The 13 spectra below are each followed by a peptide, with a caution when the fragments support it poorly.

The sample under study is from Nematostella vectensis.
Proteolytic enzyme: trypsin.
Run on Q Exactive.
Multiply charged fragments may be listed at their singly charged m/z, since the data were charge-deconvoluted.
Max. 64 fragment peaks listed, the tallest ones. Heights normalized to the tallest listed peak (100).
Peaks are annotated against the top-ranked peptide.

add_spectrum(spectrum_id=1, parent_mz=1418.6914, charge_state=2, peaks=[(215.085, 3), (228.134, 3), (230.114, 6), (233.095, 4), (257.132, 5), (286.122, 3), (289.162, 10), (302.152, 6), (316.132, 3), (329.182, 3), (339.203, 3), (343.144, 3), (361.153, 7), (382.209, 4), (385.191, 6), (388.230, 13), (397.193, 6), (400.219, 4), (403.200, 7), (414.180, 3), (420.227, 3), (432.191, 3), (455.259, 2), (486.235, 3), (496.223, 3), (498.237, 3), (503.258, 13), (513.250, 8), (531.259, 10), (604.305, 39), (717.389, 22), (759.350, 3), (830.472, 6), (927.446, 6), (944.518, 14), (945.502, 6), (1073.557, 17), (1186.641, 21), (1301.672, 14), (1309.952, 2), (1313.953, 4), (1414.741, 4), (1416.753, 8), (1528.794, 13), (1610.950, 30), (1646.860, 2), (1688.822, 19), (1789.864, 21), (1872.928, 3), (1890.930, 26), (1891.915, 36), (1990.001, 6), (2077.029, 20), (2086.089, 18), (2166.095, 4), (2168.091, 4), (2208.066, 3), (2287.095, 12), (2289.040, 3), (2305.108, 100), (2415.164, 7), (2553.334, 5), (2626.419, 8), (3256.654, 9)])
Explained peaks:
215.085: internal-MT-H2O
228.134: internal-NL
230.114: internal-TQ
233.095: internal-MT
289.162: y2
302.152: b3
316.132: internal-PMS
343.144: internal-MTQ-H2O
361.153: internal-MTQ
385.191: b4-H2O
388.230: y3
403.200: b4
432.191: internal-AMTQ
486.235: y4-NH3
503.258: y4
513.250: b5-H2O
531.259: b5
604.305: y5
717.389: y6
759.350: b7
830.472: y7
927.446: b9-H2O
944.518: y8
1073.557: y9
1186.641: y10
1301.672: y11
1414.741: y12
1528.794: y13
1688.822: y14
1789.864: y15
1872.928: y16-H2O
1890.930: y16
1990.001: y17
2077.029: y18
2208.066: y19
2287.095: y20-H2O
2305.108: y20
2415.164: y21-H2O
Top hit: VAMTQPMSVTTC[Carbamidomethyl]NLDLENLITDVNR isolated at M+1 (prob. 99%)
Share of listed intensity explained: 73%
Protein's organism: Nematostella vectensis
Order not fixed by the main ion series: V1-M3, N24-R25

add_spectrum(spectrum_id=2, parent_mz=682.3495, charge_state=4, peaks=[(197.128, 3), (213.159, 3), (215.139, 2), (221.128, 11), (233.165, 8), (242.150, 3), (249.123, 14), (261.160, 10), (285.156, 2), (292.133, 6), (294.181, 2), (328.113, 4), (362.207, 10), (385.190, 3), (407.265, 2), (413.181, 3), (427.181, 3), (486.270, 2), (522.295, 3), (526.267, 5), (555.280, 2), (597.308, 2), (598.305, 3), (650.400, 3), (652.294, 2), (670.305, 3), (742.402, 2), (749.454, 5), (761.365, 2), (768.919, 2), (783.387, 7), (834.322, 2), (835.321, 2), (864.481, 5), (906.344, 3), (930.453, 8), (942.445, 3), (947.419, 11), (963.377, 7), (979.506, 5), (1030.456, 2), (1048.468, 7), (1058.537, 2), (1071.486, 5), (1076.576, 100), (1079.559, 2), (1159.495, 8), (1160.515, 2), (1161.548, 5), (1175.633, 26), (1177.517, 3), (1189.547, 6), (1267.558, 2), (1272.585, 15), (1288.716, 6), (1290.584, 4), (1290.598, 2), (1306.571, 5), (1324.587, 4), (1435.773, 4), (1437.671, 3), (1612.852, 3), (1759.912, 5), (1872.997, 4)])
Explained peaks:
197.128: internal-VP
213.159: internal-IV
215.139: internal-IT
221.128: internal-TF-CO
233.165: internal-FI-CO
242.150: b3
249.123: internal-TF
261.160: internal-FI
294.181: y2
328.113: internal-PDD
362.207: internal-ITF
407.265: y3
427.181: internal-VPDD
522.295: y4
555.280: internal-PDDVK
670.305: internal-PDDVKD
749.454: y6
768.919: y13^2
864.481: y7
947.419: b9
979.506: y8
1161.548: a11
1175.633: y10
1189.547: b11
1272.585: b12-H2O
1288.716: y11
1290.598: b12
1435.773: y12
1437.671: b13
Top hit: LGAFDRDGDEITFIVPDDVKDLFK isolated at M+1 (prob. 99%)
Share of listed intensity explained: 44%
Order not fixed by the main ion series: L1-A3, F4-D9, E10-I11, V15-P16, V19-K20, F23-K24

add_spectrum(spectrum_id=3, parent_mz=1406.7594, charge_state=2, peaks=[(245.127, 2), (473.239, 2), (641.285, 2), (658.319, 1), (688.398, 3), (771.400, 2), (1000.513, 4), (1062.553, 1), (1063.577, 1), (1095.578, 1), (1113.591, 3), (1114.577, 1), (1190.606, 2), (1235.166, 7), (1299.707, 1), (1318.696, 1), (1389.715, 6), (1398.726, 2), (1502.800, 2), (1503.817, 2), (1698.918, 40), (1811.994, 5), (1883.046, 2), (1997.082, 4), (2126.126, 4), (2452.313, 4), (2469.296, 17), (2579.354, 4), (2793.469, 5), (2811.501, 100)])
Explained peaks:
245.127: internal-PF
473.239: internal-PFVE
658.319: internal-PFVENA
688.398: y6
1000.513: b9
1062.553: y9
1063.577: y19^2
1095.578: b10-H2O
1113.591: b10
1190.606: y10
1235.166: y22^2
1318.696: y11
1389.715: y12
1502.800: y13
1698.918: y15
1811.994: y16
1883.046: y17
1997.082: y18
2126.126: y19
2452.313: y22-NH3
2469.296: y22
2579.354: y23-H2O
2811.501: precursor
Top hit: TLQPFVENALPVIAQQMKDESVVVR isolated at M+1 (prob. 99%)
Share of listed intensity explained: 93%
Protein's organism: Nematostella vectensis
Order not fixed by the main ion series: T1-Q3, P4-V6, P11-V12, M17-D19, E20-R25

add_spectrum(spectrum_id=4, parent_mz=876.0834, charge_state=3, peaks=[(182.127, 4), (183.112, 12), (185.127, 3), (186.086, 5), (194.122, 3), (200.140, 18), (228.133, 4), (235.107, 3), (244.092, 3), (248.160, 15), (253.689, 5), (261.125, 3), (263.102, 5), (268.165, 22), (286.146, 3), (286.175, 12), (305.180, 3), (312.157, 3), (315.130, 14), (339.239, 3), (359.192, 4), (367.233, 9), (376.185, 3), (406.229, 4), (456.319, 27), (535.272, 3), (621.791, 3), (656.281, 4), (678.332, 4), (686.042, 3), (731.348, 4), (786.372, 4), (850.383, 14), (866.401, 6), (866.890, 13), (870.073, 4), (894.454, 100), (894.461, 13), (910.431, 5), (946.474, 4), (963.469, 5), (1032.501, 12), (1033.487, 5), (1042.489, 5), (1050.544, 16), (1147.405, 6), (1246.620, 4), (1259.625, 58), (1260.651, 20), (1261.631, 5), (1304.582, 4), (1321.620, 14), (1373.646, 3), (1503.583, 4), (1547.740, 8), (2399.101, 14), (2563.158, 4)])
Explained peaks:
200.140: a2
228.133: b2
305.180: y3
312.157: b3-NH3
315.130: internal-EGQ
406.229: y4
535.272: y5
621.791: b12-H2O^2
656.281: b6-H2O
866.401: b16^2
870.073: precursor-NH3^3
894.454: y8
1050.544: y10
Top hit: QVTSEEGQSKADEWGVPYVETSAK isolated at M+1 (prob. 90%)
Share of listed intensity explained: 32%
Protein's organism: Nematostella vectensis
Order not fixed by the main ion series: Q1-V2, T3-W14, G15-V16, P17-V19, S22-K24

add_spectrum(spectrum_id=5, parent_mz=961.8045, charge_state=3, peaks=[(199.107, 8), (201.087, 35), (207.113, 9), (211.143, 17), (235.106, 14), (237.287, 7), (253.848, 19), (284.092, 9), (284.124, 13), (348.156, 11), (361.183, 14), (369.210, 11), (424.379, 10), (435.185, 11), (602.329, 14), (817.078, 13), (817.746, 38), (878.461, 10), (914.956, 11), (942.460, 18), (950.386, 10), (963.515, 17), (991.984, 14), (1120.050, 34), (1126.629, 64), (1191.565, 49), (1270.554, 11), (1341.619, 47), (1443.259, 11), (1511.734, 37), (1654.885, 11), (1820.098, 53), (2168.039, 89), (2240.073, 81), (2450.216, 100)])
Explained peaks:
201.087: b2
348.156: b3
361.183: y3
435.185: b4
602.329: y5
942.460: y17^2
991.984: y18^2
1120.050: y21^2
1270.554: y10
1341.619: y11
1511.734: y13
2168.039: y20
Top hit: AEFSPIAGQVGMALGIAGWC[Carbamidomethyl]HQQLGER (prob. 90%)
Share of listed intensity explained: 36%
Protein's organism: Nematostella vectensis
Order not fixed by the main ion series: A1-E2, P5-I6, G8-Q9, G11-L14, G15-I16, G18-Q22, Q23-L24, G25-R27

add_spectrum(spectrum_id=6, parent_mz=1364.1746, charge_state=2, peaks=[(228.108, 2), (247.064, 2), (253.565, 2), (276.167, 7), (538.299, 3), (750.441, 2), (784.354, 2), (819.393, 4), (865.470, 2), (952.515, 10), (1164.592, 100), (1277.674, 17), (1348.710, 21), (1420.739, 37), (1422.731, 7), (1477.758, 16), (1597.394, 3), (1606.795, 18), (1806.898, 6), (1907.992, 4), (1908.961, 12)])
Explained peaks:
276.167: y2
538.299: y4
750.441: y6
819.393: b7
865.470: y7
952.515: y8
1164.592: y10
1277.674: y11
1348.710: y12
1477.758: y13
1606.795: y14
1806.898: y16
Top hit: GIVQEEYTSLEEALPDSDVLYVTR isolated at M+1 (prob. 99%)
Share of listed intensity explained: 75%
Protein's organism: Nematostella vectensis
Order not fixed by the main ion series: G1-Y7, S9-L10, P15-D16, V19-L20, Y21-V22, T23-R24

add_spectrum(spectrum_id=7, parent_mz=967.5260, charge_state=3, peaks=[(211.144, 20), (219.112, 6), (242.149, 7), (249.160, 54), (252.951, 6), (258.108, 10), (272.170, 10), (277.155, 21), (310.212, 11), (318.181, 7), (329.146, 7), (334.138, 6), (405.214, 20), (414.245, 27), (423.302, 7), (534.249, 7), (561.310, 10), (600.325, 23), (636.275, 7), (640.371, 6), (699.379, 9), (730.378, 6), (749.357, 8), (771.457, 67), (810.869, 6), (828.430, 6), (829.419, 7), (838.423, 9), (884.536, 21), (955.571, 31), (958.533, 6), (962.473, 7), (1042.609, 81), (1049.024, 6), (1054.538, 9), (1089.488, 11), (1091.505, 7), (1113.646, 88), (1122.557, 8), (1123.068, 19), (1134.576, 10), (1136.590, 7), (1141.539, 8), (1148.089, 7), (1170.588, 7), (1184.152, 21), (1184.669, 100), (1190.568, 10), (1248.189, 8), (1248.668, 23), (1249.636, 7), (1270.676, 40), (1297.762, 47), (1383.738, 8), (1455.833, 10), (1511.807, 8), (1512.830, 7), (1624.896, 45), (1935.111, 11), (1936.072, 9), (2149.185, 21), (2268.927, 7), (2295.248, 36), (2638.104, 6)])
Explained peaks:
249.160: a2
277.155: b2
310.212: internal-VPL
329.146: internal-QEA
334.138: internal-AFD
405.214: b3
534.249: b4
958.533: y16-H2O^2
1248.189: y21^2
1270.676: y10
1383.738: y11
1511.807: y12
1624.896: y13
2295.248: y19
Top hit: YLQEAFDVPLVIQLTDDEKFFLKK isolated at M+1 (prob. 85%)
Share of listed intensity explained: 24%
Protein's organism: Nematostella vectensis
Order not fixed by the main ion series: Y1-L2, F6-V11, T15-K24

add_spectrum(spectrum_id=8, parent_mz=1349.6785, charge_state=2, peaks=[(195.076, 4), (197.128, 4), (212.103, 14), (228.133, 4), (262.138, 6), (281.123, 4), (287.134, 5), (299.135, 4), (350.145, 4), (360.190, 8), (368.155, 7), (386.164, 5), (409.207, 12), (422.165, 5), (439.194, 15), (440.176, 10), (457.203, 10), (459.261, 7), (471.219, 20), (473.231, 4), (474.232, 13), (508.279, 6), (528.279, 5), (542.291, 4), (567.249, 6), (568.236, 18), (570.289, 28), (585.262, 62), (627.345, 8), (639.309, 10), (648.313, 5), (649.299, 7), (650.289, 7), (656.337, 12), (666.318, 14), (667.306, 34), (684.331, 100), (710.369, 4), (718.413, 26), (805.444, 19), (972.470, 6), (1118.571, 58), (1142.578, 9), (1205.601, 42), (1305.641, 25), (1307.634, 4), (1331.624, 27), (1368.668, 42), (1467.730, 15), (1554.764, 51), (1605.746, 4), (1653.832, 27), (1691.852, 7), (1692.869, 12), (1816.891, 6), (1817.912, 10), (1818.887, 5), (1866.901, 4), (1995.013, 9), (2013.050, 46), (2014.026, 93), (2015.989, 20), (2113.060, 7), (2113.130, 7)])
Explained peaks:
195.076: b2-NH3
197.128: internal-VP
212.103: b2
228.133: internal-QV
262.138: y2
281.123: b3-H2O
287.134: internal-SAQ
299.135: b3
360.190: internal-PVY
368.155: b4-H2O
386.164: b4
409.207: y3
439.194: b5-H2O
440.176: b5-NH3
457.203: b5
459.261: internal-VPVY
471.219: internal-PSSAQ
508.279: y4
567.249: b6-H2O
568.236: b6-NH3
570.289: internal-PSSAQV
585.262: b6
656.337: a7
666.318: b7-H2O
667.306: b7-NH3
684.331: b7
718.413: y6
805.444: y7
1118.571: y10
1142.578: b11
1205.601: y11
1368.668: y12
1467.730: y13
1554.764: y14
1653.832: y15
1816.891: y16
1995.013: y18-H2O
Top hit: NPSSAQVPVYVSVYSPSESPIVFDK isolated at M+2 (prob. 99%)
Share of listed intensity explained: 67%
Order not fixed by the main ion series: N1-P2, P8-V9, P16-E18, P20-I21, D24-K25

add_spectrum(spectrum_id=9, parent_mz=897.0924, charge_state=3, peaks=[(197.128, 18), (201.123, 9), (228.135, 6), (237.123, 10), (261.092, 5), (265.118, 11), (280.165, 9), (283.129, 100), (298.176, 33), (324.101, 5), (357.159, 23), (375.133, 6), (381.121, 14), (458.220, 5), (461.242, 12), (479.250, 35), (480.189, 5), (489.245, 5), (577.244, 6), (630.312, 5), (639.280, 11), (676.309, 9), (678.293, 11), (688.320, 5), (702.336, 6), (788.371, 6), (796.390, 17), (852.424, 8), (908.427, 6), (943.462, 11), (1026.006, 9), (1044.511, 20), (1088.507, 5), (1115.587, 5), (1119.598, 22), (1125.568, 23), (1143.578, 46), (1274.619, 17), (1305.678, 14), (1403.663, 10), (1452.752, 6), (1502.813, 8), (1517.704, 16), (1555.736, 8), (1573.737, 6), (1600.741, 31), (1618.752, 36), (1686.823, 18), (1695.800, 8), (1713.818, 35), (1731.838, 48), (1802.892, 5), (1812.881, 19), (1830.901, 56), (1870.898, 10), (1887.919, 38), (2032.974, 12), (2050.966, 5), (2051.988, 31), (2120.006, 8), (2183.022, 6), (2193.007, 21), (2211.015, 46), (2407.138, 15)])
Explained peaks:
197.128: internal-PV
201.123: internal-TV
261.092: internal-ME
265.118: y2-H2O
280.165: internal-PVT-H2O
283.129: y2
298.176: internal-PVT
324.101: internal-YC[Carbamidomethyl]
357.159: internal-C[Carbamidomethyl]PV
375.133: internal-MEN
381.121: internal-GYC[Carbamidomethyl]
461.242: y4-H2O
479.250: y4
480.189: internal-VGYC[Carbamidomethyl]
639.280: y5
702.336: b12^2
796.390: b7
943.462: b8
1026.006: b18^2
1044.511: b9
1115.587: a10
1125.568: b10-H2O
1143.578: b10
1274.619: b11
1403.663: b12
1517.704: b13
1600.741: b14-H2O
1618.752: b14
1713.818: b15-H2O
1731.838: b15
1812.881: b16-H2O
1830.901: b16
1870.898: b17-NH3
1887.919: b17
2032.974: b18-H2O
2183.022: a19
2193.007: b19-H2O
2211.015: b19
2407.138: b21
Top hit: TKHENSVFTVMENTLVGYC[Carbamidomethyl]PVTY (prob. 99%)
Share of listed intensity explained: 79%
Protein's organism: Nematostella vectensis
Order not fixed by the main ion series: T1-V7, P20-V21, T22-Y23

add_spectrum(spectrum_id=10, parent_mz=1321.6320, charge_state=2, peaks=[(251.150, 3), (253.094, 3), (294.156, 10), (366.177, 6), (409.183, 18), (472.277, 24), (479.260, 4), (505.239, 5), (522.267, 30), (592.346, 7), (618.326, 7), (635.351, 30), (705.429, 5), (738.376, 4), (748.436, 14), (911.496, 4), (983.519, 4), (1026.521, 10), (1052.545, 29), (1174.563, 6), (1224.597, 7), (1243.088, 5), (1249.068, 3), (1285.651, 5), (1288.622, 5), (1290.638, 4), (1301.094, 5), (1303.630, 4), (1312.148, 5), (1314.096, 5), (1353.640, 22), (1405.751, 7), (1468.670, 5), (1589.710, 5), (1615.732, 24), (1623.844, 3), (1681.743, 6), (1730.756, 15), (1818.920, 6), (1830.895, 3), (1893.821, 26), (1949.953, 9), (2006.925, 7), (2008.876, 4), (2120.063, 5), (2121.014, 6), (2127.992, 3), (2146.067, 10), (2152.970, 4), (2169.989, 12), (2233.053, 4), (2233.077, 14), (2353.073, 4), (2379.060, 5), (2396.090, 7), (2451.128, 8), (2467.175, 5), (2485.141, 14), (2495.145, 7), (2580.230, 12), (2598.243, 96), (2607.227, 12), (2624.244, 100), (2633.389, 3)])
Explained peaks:
1224.597: y22^2
1285.651: y12
1468.670: b14-NH3
Top hit: GHLDN[Deamidated]ISNNMFIGAINIENDTPNK (prob. 25%); alternatively GHLDNISN[Deamidated]NMFIGAINIENDTPNK (prob. 15%); alternatively GHLDNISNN[Deamidated]MFIGAINIENDTPNK (prob. 15%)

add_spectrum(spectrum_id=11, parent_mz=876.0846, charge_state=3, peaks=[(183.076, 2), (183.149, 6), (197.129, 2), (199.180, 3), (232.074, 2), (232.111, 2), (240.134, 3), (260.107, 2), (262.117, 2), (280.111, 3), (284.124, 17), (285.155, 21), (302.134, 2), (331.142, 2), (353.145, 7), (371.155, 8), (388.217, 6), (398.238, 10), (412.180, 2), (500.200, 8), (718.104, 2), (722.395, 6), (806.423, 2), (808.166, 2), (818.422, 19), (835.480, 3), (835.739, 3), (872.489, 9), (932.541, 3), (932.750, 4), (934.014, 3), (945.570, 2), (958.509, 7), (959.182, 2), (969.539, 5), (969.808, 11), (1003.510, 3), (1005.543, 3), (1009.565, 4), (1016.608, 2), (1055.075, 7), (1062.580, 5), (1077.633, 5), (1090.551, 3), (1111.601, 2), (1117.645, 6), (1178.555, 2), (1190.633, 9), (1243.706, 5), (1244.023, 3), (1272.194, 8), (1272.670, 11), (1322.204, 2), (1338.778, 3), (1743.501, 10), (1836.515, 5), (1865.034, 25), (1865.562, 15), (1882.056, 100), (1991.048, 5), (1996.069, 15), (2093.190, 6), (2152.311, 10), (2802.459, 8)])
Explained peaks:
285.155: b2
388.217: y4
398.238: b3
806.423: b6
818.422: y7
1003.510: y9
1090.551: y10
Top hit: [Carbamyl]-QLLFNFPADQMTSSGQPFWSGPK (prob. 40%)

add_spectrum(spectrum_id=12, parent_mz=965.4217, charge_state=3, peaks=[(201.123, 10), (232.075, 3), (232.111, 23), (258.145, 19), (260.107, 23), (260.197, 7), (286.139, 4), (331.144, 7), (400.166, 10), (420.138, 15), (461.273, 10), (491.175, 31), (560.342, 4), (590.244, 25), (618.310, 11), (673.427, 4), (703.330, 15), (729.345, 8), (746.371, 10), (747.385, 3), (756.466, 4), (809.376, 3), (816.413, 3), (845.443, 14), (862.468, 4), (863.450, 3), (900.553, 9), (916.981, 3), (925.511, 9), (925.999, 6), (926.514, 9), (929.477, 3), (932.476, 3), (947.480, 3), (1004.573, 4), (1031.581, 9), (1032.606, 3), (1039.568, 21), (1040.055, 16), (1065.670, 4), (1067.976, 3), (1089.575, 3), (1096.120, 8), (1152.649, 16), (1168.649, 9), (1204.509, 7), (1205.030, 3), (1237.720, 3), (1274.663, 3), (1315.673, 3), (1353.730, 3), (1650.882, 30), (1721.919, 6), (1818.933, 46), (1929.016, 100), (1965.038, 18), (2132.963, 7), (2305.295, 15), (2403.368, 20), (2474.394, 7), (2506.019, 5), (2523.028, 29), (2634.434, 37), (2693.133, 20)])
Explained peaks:
201.123: b2
258.145: b3
260.197: y2
618.310: y6
729.345: y7-NH3
746.371: y7
845.443: y8
1089.575: y10
1204.509: y20^2
2132.963: y18
2506.019: y21-NH3
2523.028: y21
2693.133: y23
Top hit: SLGLDC[Carbamidomethyl]DC[Carbamidomethyl]QDLHTC[Carbamidomethyl]EMLVQGADDLK isolated at M+1 (prob. 90%)
Share of listed intensity explained: 20%
Protein's organism: Nematostella vectensis
Order not fixed by the main ion series: S1-L2, C6-D7, C8-E15, M16-L17, G20-D23, L24-K25

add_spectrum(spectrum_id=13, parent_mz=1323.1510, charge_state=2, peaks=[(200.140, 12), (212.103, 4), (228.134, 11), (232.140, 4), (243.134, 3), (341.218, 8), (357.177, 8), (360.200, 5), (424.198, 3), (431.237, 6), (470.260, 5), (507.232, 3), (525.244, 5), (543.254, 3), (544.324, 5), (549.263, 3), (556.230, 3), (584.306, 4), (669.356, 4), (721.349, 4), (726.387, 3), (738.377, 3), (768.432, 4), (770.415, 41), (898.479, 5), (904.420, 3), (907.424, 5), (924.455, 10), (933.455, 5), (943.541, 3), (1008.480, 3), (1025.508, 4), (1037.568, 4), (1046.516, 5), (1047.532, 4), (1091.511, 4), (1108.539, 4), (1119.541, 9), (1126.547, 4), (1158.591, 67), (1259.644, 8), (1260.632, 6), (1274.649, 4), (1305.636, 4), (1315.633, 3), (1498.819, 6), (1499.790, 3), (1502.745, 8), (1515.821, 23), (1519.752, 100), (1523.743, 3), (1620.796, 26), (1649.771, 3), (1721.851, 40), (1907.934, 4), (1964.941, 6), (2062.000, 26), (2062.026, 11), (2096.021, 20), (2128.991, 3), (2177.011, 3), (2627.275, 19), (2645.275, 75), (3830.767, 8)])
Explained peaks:
200.140: y2-H2O
549.263: b5
669.356: y6
768.432: y7
933.455: y16-H2O^2
1046.516: y9
1091.511: b19-H2O^2
1523.743: y13-NH3
2096.021: y18
Top hit: VFNSTPDDLDMHLIYDVSHNIAK isolated at M+1 (prob. 60%)